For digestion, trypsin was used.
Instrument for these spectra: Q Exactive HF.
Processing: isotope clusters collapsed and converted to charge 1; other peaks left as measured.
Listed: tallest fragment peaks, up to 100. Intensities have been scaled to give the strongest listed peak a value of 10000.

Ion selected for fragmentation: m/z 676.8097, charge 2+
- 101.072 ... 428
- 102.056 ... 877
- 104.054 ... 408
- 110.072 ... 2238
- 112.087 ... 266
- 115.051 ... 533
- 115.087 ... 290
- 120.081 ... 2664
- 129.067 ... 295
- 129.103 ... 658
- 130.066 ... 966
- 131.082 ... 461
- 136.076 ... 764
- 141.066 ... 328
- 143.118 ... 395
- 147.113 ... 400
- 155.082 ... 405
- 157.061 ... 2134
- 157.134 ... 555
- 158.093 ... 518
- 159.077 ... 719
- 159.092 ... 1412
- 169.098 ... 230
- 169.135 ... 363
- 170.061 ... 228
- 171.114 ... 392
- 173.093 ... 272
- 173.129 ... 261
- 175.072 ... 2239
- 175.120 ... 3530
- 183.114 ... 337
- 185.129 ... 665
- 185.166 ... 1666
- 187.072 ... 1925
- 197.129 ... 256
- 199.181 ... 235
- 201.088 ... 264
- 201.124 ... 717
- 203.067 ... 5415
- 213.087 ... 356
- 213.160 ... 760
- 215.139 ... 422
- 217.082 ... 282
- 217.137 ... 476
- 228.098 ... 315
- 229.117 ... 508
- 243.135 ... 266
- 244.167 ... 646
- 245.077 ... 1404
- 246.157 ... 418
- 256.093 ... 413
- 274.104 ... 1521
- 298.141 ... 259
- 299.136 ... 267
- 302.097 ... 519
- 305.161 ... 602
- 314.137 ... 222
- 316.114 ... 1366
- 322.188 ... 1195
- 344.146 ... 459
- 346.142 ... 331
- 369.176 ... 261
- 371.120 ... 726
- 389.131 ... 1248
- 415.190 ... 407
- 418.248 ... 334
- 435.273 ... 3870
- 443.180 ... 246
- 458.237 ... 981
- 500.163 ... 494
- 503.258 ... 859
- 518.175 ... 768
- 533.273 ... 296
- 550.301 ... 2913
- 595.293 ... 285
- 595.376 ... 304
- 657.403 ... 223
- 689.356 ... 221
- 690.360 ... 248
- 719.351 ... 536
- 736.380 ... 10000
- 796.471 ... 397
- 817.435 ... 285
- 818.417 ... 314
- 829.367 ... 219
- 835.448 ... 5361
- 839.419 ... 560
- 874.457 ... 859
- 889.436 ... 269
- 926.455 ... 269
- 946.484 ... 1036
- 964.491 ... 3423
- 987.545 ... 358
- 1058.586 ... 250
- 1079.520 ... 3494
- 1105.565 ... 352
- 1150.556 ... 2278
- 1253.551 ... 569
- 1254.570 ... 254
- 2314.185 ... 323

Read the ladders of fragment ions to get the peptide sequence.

Precursor m/z 676.8097, charge 2+, neutral mass 1351.605 Da.

y ladder, starting at 19.018 for water plus a proton, read from the C-terminus:
y1 175.120: +156.102 = R
y2 322.188: +147.068 = F
y3 435.273: +113.085 = L/I
y4 550.301: +115.028 = D
y5 736.380: +186.079 = W
y6 835.448: +99.068 = V
y7 964.491: +129.043 = E
y8 1079.520: +115.029 = D
y9 1150.556: +71.036 = A
Last y ion to MH+: 202.06 = perhaps D + S (order unknown)

b fragments, read from the N-terminus, starting with one proton (1.007):
b2 203.067: +202.060 = perhaps A + M, or D + S (order unknown)
b3 274.104: +71.037 = A
b4 389.131: +115.027 = D
b5 518.175: +129.044 = E

These singly charged ions give only part of the sequence: [gap 202.060]ADEVWDLFR. Mass does not tell L from I, so L stands for either.

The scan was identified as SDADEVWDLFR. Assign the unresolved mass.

SD accounts for the 202.060 gap (calc. 202.059).
Whole peptide: calculated 1351.604 Da, measured 1351.605.

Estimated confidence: 99%
Annotation: 102.056 [imm(E)] | 112.087 [imm(R-NH3)] | 120.081 [imm(F)] | 158.093 [y1-NH3] | 159.077 [internal DA-CO] | 159.092 [imm(W)] | 175.072 [a2] | 175.120 [y1] | 187.072 [internal DA] | 201.124 [internal EV-CO] | 203.067 [b2] | 217.082 [internal DE-CO] | 229.117 [internal EV] | 245.077 [internal DE] | 256.093 [b3-H2O] | 274.104 [b3] | 302.097 [internal DAD] | 305.161 [y2-NH3] | 316.114 [internal ADE] | 322.188 [y2] | 344.146 [internal DEV] | 371.120 [b4-H2O] | 389.131 [b4] | 418.248 [y3-NH3] | 435.273 [y3] | 500.163 [b5-H2O] | 518.175 [b5] | 533.273 [y4-NH3] | 550.301 [y4] | 719.351 [y5-NH3] | 736.380 [y5] | 817.435 [y6-H2O] | 818.417 [y6-NH3] | 835.448 [y6] | 946.484 [y7-H2O] | 964.491 [y7] | 1079.520 [y8] | 1150.556 [y9]